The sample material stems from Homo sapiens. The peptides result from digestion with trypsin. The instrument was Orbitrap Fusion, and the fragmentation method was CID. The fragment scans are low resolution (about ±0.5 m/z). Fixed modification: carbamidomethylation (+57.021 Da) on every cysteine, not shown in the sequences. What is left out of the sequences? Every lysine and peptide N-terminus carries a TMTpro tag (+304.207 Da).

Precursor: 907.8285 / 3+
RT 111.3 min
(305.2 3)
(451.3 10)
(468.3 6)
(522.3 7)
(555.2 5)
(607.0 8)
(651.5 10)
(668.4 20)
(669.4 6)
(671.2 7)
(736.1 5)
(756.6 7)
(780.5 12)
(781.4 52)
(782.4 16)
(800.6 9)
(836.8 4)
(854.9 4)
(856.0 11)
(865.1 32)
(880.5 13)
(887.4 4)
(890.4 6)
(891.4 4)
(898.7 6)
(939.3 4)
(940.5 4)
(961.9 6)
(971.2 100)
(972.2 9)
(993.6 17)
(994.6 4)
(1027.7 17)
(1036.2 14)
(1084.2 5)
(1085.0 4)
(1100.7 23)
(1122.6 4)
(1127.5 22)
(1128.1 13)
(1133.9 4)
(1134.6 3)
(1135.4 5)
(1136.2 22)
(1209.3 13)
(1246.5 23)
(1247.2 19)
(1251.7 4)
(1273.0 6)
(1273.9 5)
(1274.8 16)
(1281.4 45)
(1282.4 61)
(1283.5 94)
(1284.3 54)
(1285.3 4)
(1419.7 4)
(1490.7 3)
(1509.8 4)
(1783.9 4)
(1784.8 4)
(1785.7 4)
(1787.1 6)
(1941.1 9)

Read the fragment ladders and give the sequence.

The neutral mass calculated from the precursor m/z 907.8285 and charge 3+ is 2720.464 Da.

y ladder from the C-terminus, baseline water + proton = 19.018:
y1 451.3: +432.3 = K(+304.21)
y2 522.3: +71.0 = A
y3 651.5: +129.2 = E
y4 780.5: +129.0 = E
y(n) 1941.1: +1160.6 = an open gap
What remains between the final y ion and the whole peptide (MH+)? 780.4 = an open gap

Beginning at a proton (1.007), read the b ions from the N-terminus:
b1 468.3: +467.3 = Y with the terminal +304.21
b2 555.2: +86.9 = S
b3 668.4: +113.2 = L/I
b4 781.4: +113.0 = L/I
b6 993.6: +212.2 = a gap that fits D + P, or L/I + V (order open)
b7 1122.6: +129.0 = E
b8 1251.7: +129.1 = E
b10 1509.8: +258.1 = maybe E + E

Given the precursor mass, the b ion at 1509.8 and the y ion at 780.5 break bonds that are 432.2 apart: K(+304.21)

Reading, N- to C-terminus: YSLL(212.2 Da)EE(258.1 Da)KEEAK (unresolved stretches are given as masses). L is written for L/I.

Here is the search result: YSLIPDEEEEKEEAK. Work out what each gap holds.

PD accounts for the 212.2 gap (calc. 212.080).
EE accounts for the 258.1 gap (calc. 258.085).
Its calculated mass is 2720.458 Da, and the precursor gives 2720.464.

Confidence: confident
Ions assigned:
971.2  y11^2
781.4  b4
865.1  y9^2
1100.7  b13^2
1136.2  b14^2
668.4  b3
1027.7  y12^2
993.6  b6
782.4  b4 13C
1036.2  b12^2
780.5  y4
856.0  y9-18^2
451.3  y1
651.5  y3
1941.1  y11
800.6  y8^2
607.0  y5^2
522.3  y2
468.3  b1
669.4  b3 13C
555.2  b2
1084.2  y13^2
736.1  y7^2
994.6  b6 13C
1251.7  b8
1509.8  b10
1122.6  b7